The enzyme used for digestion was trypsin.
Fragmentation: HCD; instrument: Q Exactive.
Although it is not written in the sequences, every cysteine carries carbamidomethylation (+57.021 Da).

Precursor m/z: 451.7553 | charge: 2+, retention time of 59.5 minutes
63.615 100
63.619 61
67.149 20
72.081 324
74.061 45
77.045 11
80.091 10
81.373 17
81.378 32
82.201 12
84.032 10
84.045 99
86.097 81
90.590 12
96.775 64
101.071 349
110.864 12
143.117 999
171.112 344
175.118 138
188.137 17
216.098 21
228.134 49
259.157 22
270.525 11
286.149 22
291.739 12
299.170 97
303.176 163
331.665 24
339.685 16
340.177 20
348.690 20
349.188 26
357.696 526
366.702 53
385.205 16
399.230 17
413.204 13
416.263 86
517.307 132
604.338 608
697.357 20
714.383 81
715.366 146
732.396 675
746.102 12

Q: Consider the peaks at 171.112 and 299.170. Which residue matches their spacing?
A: The gap equals 128.058 and corresponds to glutamine (Q), which has a residue mass of 128.059.

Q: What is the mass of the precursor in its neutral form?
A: The value is 901.496 Da, the product of (m/z − 1.00728) and 2.

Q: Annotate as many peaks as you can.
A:
* 143.117 = a2+
* 732.396 = y6+
* 604.338 = y5+
* 357.696 = y6-H2O++
* 101.071 = Q immonium
* 171.112 = b2+
* 72.081 = V immonium
* 303.176 = y2+
* 715.366 = y6-NH3+
* 175.118 = y1+
* 517.307 = y4+
* 84.045 = Q-NH3 immonium
* 299.170 = b3+
* 416.263 = y3+
* 714.383 = y6-H2O+
* 86.097 = L/I immonium
* 366.702 = y6++
* 228.134 = int(VQ)
* 74.061 = T immonium
* 259.157 = y4++
* 286.149 = y2-NH3+
* 216.098 = int(QS)
* 399.230 = y3-NH3+

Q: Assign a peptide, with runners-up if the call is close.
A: AVQSTLQR
Certainty: secure
Runners-up: none

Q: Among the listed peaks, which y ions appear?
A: y1, y2, y3, y4, y5 and y6.